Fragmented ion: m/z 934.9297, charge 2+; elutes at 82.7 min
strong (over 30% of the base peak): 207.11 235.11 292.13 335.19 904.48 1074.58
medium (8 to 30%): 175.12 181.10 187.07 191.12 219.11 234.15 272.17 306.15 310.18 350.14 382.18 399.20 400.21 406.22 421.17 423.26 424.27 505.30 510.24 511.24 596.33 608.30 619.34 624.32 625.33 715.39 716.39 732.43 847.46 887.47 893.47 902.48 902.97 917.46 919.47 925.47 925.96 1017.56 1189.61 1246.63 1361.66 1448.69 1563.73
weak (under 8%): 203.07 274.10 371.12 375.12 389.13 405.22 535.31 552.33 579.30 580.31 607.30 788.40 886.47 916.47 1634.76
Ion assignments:
y2: 234.15
y3: 335.19
y5: 505.30
y6: 619.34
y7: 732.43
y8: 847.46
y9: 904.48
y10: 1017.56
y11: 1074.58
y12: 1189.61
y13: 1246.63
y14: 1361.66
y15: 1448.69
y16: 1563.73
y17: 1634.76
b2: 235.11
b3: 306.15
b4: 421.17
y9-H2O: 886.47
a2: 207.11
int AD: 187.07
int FA-CO: 191.12
int DS: 203.07
int FA: 219.11
int DSDG: 375.12
int ADSD: 389.13
Possible identities:
#1 SFADSDGDGIGDLNGITSK (99%)
Mods: none | Precursor error: +0.7 ppm | Bond coverage: 15 of 18 | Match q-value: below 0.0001 | From protein: alpha-glucosidase (BmMal1, H9J0L9) | Position in protein: 40-58 | Taxon: Bombyx mori

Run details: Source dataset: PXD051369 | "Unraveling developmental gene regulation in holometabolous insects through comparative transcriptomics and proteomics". Species sampled: Bombyx mori. Recorded for this sample: material: whole animal; time: pupa, day 3 post-pupation; stage: pupa. Digested with trypsin. Instrument and fragmentation method: Orbitrap Exploris 480, HCD.